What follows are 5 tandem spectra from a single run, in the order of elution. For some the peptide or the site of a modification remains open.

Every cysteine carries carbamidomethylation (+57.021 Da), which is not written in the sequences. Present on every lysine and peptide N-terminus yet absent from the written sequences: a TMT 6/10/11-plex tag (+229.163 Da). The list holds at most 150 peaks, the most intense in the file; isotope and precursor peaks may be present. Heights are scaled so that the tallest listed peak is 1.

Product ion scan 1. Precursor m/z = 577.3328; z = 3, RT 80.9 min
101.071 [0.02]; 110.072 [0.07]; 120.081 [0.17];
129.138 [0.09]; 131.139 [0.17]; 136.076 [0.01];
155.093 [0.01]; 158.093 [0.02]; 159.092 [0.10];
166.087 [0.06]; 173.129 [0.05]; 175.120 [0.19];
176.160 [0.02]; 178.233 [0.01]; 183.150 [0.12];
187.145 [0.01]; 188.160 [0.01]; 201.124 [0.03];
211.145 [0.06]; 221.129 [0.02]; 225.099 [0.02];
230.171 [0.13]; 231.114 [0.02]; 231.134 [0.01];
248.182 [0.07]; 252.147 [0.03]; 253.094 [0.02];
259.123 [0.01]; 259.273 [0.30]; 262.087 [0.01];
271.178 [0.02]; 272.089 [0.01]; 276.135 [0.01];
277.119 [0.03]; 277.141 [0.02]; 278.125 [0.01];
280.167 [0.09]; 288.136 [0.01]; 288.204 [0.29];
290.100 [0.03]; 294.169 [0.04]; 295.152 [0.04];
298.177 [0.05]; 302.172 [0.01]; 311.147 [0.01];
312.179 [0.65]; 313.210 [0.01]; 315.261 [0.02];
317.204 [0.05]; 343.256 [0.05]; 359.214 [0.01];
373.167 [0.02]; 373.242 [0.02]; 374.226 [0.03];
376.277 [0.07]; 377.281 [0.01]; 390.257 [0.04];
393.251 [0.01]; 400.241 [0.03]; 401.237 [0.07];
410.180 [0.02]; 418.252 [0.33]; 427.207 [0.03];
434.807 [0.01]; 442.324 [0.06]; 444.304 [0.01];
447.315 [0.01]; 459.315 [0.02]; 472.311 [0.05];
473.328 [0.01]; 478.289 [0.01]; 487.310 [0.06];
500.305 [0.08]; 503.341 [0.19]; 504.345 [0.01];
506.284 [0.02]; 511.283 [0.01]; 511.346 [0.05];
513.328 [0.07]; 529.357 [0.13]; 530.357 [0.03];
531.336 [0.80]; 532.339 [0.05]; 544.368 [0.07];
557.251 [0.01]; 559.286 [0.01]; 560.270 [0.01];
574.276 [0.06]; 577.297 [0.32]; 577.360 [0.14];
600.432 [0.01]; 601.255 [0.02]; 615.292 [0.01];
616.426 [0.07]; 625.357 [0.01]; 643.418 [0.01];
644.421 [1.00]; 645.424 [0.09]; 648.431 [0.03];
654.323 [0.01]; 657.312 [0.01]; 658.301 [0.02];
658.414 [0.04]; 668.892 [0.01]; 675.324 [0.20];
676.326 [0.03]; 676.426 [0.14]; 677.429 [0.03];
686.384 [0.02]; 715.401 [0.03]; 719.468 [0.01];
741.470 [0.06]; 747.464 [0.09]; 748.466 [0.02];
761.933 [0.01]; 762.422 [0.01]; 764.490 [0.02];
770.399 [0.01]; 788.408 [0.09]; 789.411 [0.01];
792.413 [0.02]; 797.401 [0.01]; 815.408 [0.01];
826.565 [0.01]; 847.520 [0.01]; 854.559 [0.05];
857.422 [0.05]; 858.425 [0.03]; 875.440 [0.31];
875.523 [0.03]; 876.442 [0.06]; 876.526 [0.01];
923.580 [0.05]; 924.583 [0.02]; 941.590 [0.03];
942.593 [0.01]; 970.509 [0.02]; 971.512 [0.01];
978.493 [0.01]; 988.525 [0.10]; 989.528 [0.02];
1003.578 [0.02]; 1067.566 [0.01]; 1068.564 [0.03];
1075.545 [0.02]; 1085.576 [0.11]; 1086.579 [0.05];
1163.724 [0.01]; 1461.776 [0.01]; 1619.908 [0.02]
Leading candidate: STILPLSLTFDHR via the M+1 peak
Probability correct: 99%
Competing matches: none
Chemical formula: C76[13C]4H130N19[15N]O22
Cleavages seen: 12 of 12
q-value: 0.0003
From protein: Dihydrolipoyllysine-residue acetyltransferase component of acetoin cleaving system (acoC, O31550)
Residues: 360-372
Organism: Bacillus subtilis
Neutral mass: 1728.977 Da (M+1 peak)
What each peak is: 110.072 = imm. H, 120.081 = imm. F, 129.138 = reporter ion, 131.139 = reporter ion, 158.093 = y1-NH3, 173.129 = int. LS-CO, 175.120 = y1, 183.150 = int. LP-CO, 201.124 = int. LS, 211.145 = int. LP, 225.099 = int. DH-CO, 230.171 = whole tag, 253.094 = int. DH, 280.167 = int. PLS-H2O, 294.169 = y2-H2O, 295.152 = y2-NH3, 298.177 = int. PLS, 302.172 = int. SLT, 312.179 = y2, 317.204 = b1, 390.257 = a2, 400.241 = b2-H2O, 410.180 = y3-NH3, 418.252 = b2, 427.207 = y3, 503.341 = a3, 504.345 = a3 iso1, 513.328 = b3-H2O, 531.336 = b3, 532.339 = b3 iso1, 557.251 = y4-NH3, 574.276 = y4, 616.426 = a4, 644.421 = b4, 645.424 = b4 iso1, 657.312 = y5-H2O, 658.301 = y5-NH3, 675.324 = y5, 676.326 = y5 iso1, 741.470 = b5, 770.399 = y6-H2O, 788.408 = y6, 789.411 = y6 iso1, 826.565 = a6, 854.559 = b6, 857.422 = y7-H2O, 858.425 = y7-H2O iso1, 875.440 = y7, 876.442 = y7 iso1, 923.580 = b7-H2O, 924.583 = b7-H2O iso1, 941.590 = b7, 942.593 = b7 iso1, 970.509 = y8-H2O, 971.512 = y8-H2O iso1, 988.525 = y8, 989.528 = y8 iso1, 1067.566 = y9-H2O, 1068.564 = y9-H2O iso1, 1085.576 = y9, 1086.579 = y9 iso1

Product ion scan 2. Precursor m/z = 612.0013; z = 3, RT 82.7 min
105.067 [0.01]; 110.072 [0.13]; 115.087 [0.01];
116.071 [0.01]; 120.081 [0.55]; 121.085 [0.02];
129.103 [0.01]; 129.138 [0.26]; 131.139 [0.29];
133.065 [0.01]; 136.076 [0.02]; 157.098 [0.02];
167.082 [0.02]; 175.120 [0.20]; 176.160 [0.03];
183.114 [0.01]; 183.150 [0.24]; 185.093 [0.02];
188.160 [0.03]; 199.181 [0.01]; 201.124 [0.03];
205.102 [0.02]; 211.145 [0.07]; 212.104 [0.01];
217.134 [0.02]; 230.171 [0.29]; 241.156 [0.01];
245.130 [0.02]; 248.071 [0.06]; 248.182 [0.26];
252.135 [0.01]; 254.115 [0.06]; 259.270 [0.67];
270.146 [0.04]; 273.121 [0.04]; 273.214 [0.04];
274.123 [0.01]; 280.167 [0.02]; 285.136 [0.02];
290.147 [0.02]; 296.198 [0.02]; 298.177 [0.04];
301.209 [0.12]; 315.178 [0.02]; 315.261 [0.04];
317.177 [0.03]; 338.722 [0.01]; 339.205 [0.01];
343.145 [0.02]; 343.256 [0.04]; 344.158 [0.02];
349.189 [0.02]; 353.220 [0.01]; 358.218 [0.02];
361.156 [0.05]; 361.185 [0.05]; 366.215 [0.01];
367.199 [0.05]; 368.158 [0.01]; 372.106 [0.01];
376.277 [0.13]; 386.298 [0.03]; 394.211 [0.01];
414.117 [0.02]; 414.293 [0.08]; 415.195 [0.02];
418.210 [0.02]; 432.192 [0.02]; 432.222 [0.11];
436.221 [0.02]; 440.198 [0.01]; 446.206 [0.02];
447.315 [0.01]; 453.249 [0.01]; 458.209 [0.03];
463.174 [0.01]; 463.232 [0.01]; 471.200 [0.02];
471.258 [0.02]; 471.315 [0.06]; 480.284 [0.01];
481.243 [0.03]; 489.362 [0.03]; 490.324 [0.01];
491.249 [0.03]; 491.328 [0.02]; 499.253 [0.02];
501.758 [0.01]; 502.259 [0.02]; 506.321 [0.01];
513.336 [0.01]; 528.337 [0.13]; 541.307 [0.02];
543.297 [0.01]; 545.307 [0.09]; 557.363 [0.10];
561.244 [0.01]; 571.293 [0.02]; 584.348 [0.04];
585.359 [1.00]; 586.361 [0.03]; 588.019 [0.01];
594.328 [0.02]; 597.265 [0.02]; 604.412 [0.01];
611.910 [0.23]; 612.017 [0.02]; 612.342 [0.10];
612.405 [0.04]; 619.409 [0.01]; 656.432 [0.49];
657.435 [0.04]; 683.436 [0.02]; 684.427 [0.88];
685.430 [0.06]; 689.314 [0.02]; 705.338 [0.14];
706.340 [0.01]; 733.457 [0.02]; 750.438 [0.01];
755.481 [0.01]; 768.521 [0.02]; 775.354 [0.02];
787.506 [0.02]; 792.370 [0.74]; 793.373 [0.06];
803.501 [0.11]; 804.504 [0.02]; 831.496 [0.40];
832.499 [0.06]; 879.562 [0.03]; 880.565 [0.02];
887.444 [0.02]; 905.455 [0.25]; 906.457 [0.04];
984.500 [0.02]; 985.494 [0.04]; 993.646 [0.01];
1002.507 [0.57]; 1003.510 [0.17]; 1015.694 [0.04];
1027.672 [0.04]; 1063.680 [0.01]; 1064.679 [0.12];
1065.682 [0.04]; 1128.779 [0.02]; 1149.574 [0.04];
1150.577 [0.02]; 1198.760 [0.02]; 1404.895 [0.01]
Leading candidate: ALGGGVFPISCIAADR via the M+1 peak
Probability correct: 99%
Competing matches: none
Chemical formula: C78[13C]4H134N21[15N]O23S
Cleavages seen: 15 of 15
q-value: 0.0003
From protein: Ornithine aminotransferase (rocD, P38021)
Residues: 259-274
Organism: Bacillus subtilis
Neutral mass: 1832.982 Da (M+1 peak)
What each peak is: 120.081 = imm. F, 121.085 = imm. F iso1, 129.103 = int. GV-CO, 129.138 = reporter ion, 131.139 = reporter ion, 157.098 = int. GV, 175.120 = y1, 183.114 = int. IS-H2O, 183.150 = int. PI-CO, 201.124 = int. IS, 211.145 = int. PI, 217.134 = int. FP-CO, 230.171 = whole tag, 245.130 = int. FP, 248.071 = int. SC, 273.121 = y2-NH3, 273.214 = a1, 274.123 = int. CI, 280.167 = int. PIS-H2O, 290.147 = y2, 298.177 = int. PIS, 301.209 = b1, 343.145 = int. ISC-H2O, 344.158 = y3-NH3, 361.156 = int. ISC, 361.185 = y3, 386.298 = a2, 414.293 = b2, 415.195 = y4-NH3, 432.192 = int. SCIA, 432.222 = y4, 458.209 = int. PISC, 471.315 = b3, 501.758 = y9 2+, 502.259 = y9 2+ iso1, 528.337 = b4, 545.307 = y5, 557.363 = a5, 571.293 = int. PISCI, 585.359 = b5, 586.361 = b5 iso1, 656.432 = a6, 657.435 = a6 iso1, 684.427 = b6, 685.430 = b6 iso1, 705.338 = y6, 706.340 = y6 iso1, 792.370 = y7, 793.373 = y7 iso1, 803.501 = a7, 804.504 = a7 iso1, 831.496 = b7, 832.499 = b7 iso1, 887.444 = y8-H2O, 905.455 = y8, 906.457 = y8 iso1, 984.500 = y9-H2O, 1002.507 = y9, 1003.510 = y9 iso1, 1149.574 = y10, 1150.577 = y10 iso1

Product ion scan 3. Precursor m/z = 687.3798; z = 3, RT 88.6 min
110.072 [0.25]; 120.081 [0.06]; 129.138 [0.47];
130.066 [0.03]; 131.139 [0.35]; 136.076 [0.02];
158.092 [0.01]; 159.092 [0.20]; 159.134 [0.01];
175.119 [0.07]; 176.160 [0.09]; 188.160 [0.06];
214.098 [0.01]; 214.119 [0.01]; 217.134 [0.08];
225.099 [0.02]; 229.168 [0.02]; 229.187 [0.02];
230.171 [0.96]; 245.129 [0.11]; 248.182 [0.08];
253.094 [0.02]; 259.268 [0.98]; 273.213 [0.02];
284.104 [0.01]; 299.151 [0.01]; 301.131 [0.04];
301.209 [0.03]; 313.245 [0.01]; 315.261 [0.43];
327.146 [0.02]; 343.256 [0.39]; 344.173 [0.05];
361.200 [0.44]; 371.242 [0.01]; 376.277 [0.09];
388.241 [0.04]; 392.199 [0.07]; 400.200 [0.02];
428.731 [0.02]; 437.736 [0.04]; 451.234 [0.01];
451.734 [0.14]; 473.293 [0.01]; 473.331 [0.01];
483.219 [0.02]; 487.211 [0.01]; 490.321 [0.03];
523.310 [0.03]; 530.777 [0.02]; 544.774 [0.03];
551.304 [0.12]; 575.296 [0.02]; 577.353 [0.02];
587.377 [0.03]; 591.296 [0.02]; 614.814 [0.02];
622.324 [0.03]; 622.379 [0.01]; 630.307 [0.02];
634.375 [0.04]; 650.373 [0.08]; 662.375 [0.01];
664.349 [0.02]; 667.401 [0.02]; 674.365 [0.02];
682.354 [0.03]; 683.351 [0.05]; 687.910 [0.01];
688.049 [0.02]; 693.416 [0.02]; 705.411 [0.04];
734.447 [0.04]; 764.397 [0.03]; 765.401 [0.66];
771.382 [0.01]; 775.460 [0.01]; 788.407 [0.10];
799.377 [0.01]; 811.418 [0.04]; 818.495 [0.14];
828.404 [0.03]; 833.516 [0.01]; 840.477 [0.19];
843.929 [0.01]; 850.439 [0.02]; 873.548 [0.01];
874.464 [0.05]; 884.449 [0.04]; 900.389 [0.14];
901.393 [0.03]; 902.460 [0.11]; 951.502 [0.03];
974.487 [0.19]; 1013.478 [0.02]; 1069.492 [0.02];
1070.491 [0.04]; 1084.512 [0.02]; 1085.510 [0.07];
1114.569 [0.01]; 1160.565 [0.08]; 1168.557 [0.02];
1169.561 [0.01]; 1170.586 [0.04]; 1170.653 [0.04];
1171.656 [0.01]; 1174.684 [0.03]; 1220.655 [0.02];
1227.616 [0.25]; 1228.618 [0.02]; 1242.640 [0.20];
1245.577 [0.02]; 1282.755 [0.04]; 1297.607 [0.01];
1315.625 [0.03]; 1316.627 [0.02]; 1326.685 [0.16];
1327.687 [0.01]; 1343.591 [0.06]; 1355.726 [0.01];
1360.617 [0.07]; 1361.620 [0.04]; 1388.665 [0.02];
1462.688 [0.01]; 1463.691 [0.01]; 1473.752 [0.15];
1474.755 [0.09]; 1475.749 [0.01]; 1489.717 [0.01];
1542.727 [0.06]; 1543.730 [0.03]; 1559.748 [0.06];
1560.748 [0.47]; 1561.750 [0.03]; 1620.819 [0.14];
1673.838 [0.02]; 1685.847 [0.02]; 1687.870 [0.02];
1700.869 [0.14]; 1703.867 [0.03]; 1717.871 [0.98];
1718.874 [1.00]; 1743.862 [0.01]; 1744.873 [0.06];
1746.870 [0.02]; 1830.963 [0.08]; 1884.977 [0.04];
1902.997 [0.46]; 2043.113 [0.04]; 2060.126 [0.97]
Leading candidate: IPFFVGGSADLAGSNK with a sodium ion in place of a proton (+21.982 Da) (unlocalised)
Probability correct: 90%
Competing matches: none
From protein: Transketolase (tkt, P45694)
Residues: 371-386
Organism: Bacillus subtilis
Neutral mass: 2059.118 Da
What each peak is: 120.081 = imm. F, 129.138 = reporter ion, 131.139 = reporter ion, 214.119 = int. VGG, 230.171 = whole tag, 315.261 = a1, 343.256 = b1, 376.277 = y1, 392.199 = int. PFF, 451.234 = int. FFVG, 473.293 = y2-NH3, 490.321 = y2, 577.353 = y3, 587.377 = b3, 634.375 = y4, 705.411 = y5, 734.447 = b4, 818.495 = y6, 833.516 = b5, 850.439 = y15-H2O 2+, 1170.586 = y10, 1227.616 = y11, 1228.618 = y11 iso1, 1242.640 = b10, 1326.685 = y12, 1327.687 = y12 iso1, 1355.726 = b11, 1473.752 = y13, 1474.755 = y13 iso1, 1475.749 = y13 iso2, 1620.819 = y14, 1717.871 = y15, 1718.874 = y15 iso1, 2060.126 = precursor

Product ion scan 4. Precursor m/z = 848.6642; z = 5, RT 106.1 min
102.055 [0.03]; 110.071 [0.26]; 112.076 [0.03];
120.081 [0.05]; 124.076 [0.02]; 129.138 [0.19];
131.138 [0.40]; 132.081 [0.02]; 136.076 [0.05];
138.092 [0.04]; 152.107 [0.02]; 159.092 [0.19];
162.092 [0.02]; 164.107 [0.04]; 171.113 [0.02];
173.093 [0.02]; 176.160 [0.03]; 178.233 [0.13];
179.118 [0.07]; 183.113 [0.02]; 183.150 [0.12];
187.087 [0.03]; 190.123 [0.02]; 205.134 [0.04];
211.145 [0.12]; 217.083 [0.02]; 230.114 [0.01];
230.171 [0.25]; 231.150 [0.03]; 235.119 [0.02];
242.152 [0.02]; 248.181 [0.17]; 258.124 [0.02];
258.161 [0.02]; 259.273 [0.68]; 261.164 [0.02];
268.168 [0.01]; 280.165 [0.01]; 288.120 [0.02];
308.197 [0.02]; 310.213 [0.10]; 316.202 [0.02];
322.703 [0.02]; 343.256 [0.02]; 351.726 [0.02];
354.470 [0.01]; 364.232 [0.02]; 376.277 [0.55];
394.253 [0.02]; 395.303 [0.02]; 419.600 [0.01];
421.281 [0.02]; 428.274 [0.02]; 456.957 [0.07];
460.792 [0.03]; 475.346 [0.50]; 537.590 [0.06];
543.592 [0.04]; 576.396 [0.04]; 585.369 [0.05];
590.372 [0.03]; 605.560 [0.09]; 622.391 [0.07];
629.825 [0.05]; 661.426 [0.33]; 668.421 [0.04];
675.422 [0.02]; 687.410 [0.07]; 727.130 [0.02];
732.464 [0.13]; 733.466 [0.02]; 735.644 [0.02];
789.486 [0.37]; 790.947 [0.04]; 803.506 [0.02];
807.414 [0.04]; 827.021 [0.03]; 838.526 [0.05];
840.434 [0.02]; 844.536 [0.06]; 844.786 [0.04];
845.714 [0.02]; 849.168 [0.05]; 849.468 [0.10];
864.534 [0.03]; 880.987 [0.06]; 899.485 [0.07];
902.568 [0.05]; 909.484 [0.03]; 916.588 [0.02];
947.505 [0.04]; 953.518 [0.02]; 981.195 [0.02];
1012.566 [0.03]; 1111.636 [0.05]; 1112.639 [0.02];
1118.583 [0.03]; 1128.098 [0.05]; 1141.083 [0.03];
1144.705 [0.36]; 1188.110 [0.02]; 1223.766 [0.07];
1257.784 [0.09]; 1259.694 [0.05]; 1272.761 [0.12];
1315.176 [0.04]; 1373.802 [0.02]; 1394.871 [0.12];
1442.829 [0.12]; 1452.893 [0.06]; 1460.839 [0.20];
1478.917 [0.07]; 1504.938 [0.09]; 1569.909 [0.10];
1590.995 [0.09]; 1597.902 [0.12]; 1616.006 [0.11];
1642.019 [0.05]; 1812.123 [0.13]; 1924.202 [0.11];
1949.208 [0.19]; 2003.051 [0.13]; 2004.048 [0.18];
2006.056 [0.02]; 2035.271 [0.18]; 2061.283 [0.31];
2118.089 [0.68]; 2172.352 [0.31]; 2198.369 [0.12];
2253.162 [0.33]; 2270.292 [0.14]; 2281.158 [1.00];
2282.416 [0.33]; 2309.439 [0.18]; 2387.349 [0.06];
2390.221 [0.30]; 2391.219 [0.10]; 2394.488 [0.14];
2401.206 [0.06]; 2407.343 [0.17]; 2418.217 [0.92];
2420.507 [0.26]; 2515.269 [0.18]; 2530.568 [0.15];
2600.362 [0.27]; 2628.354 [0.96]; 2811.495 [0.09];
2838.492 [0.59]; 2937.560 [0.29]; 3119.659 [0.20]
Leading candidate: SKEIIDQTSHYGAN[+0.9840]NYHPLPIVISEALGAWVK
Probability correct: 65%
Competing matches: SKEIIDQTSHYGANN[+0.9840]YHPLPIVISEALGAWVK (30%)
Positional isomers that this scan does not fully resolve.
From protein: Ornithine aminotransferase (rocD, P38021)
Residues: 7-38
Organism: Bacillus subtilis
Neutral mass: 4238.285 Da
What each peak is (first sequence): 102.055 = imm. E, 110.071 = imm. H, 129.138 = reporter ion, 131.138 = reporter ion, 136.076 = imm. Y, 159.092 = imm. W, 171.113 = int. LG, 183.150 = int. PL-CO, 211.145 = int. PL, 217.083 = int. SE, 230.114 = int. QT, 230.171 = whole tag, 235.119 = int. HP, 242.152 = int. ALG, 258.124 = int. AW, 288.120 = int. SEA, 308.197 = int. PLP, 310.213 = int. PIV, 322.703 = y3-NH3 2+, 376.277 = y1, 421.281 = int. PLPI, 475.346 = y2, 661.426 = y3, 687.410 = b8 2+, 732.464 = y4, 733.466 = y4 iso1, 789.486 = y5, 790.947 = b10-NH3 2+, 803.506 = b3, 880.987 = b11 2+, 902.568 = y6, 916.588 = b4, 1141.083 = b16 2+, 1144.705 = b6, 1272.761 = b7, 1373.802 = b8, 1442.829 = b9-H2O, 1460.839 = b9, 1569.909 = a10, 1597.902 = b10, 2004.048 = b14, 2118.089 = b15, 2253.162 = a16, 2281.158 = b16, 2390.221 = a17, 2391.219 = a17 iso1, 2401.206 = b17-NH3, 2418.217 = b17, 2515.269 = b18, 2600.362 = a19, 2628.354 = b19, 2838.492 = b21, 2937.560 = b22, 3119.659 = b24-H2O

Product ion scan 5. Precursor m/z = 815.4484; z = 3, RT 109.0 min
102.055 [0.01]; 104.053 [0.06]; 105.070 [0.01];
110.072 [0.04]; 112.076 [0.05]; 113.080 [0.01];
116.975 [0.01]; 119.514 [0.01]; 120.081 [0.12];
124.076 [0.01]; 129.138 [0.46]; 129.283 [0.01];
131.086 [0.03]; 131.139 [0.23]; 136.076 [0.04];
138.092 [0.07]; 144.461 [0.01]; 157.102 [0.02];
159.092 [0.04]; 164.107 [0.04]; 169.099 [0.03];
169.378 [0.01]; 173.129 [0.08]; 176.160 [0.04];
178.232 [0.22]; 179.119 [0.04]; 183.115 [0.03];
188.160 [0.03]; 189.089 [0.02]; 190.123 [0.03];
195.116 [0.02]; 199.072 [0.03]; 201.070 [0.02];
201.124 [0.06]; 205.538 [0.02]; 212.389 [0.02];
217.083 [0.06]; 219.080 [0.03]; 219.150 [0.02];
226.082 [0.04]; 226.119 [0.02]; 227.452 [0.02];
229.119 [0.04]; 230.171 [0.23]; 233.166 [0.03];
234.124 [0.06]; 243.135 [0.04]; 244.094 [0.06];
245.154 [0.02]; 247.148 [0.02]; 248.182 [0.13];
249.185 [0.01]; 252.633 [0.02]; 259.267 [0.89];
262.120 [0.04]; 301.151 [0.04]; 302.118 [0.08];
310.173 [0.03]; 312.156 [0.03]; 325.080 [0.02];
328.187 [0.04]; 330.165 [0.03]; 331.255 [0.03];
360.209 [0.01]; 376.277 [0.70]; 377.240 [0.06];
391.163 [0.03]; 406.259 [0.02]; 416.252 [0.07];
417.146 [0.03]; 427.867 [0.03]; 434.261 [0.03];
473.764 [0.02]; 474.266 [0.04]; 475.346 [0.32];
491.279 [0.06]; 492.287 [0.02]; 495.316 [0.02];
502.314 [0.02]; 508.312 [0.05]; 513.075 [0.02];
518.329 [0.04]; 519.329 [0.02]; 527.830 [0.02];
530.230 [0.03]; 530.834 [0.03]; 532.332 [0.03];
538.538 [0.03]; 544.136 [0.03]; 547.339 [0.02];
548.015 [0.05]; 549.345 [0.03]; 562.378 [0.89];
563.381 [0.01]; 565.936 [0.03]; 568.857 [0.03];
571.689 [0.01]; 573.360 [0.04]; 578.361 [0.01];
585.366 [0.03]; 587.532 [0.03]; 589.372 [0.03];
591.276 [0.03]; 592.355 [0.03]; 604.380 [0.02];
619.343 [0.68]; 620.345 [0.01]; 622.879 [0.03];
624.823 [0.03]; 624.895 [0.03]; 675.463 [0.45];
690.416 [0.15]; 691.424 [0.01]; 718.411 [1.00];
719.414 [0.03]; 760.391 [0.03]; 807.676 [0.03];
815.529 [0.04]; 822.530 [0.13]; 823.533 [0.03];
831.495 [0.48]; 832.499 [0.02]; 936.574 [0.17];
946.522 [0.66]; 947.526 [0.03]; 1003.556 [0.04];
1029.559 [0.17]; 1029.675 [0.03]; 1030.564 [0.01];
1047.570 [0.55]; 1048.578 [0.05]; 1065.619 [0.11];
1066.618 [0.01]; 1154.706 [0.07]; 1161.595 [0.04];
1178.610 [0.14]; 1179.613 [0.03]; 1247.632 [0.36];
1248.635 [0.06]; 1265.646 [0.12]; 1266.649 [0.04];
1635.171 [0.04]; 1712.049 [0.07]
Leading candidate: FGGQVLDTMSIENFISVK via the M+1 peak
Probability correct: 99%
Competing matches: none
Chemical formula: C105[13C]8H181N23[15N]2O32S
Cleavages seen: 17 of 17
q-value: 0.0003
From protein: NADH dehydrogenase (ahpF, P42974)
Residues: 241-258
Organism: Bacillus subtilis
Neutral mass: 2443.323 Da (M+1 peak)
What each peak is: 102.055 = imm. E, 104.053 = imm. M, 120.081 = imm. F, 129.138 = reporter ion, 131.139 = reporter ion, 173.129 = int. SI-CO, 183.115 = int. SI-H2O, 189.089 = int. DT-CO, 199.072 = int. DT-H2O, 201.070 = int. MS-H2O, 201.124 = int. SI, 217.083 = int. DT, 219.080 = int. MS, 226.082 = int. EN-H2O, 229.119 = int. LD, 230.171 = whole tag, 234.124 = int. NF-CO, 243.135 = int. IE, 244.094 = int. EN, 262.120 = int. NF, 312.156 = int. LDT-H2O, 328.187 = int. VLD, 330.165 = int. LDT, 376.277 = y1, 377.240 = b1, 391.163 = int. ENF, 416.252 = b2-H2O, 434.261 = b2, 475.346 = y2, 491.279 = b3, 492.287 = b3 iso1, 562.378 = y3, 563.381 = y3 iso1, 619.343 = b4, 620.345 = b4 iso1, 675.463 = y4, 690.416 = a5, 691.424 = a5 iso1, 718.411 = b5, 719.414 = b5 iso1, 822.530 = y5, 823.533 = y5 iso1, 831.495 = b6, 832.499 = b6 iso1, 936.574 = y6, 946.522 = b7, 947.526 = b7 iso1, 1029.559 = b8-H2O, 1030.564 = b8-H2O iso1, 1047.570 = b8, 1048.578 = b8 iso1, 1065.619 = y7, 1066.618 = y7 iso1, 1161.595 = b9-NH3, 1178.610 = b9, 1179.613 = b9 iso1, 1247.632 = b10-H2O, 1248.635 = b10-H2O iso1, 1265.646 = b10, 1266.649 = b10 iso1

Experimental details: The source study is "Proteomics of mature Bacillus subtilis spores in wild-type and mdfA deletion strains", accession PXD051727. Origin (species): Bacillus subtilis PY79. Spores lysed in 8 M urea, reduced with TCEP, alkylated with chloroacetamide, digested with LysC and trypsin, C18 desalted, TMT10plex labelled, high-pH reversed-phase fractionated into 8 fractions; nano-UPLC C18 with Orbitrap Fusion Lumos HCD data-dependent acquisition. Sample details: strain: PY79; material: mature spores; extract: high pH reversed-phase peptide fraction; fraction: 7. The digesting enzyme was trypsin.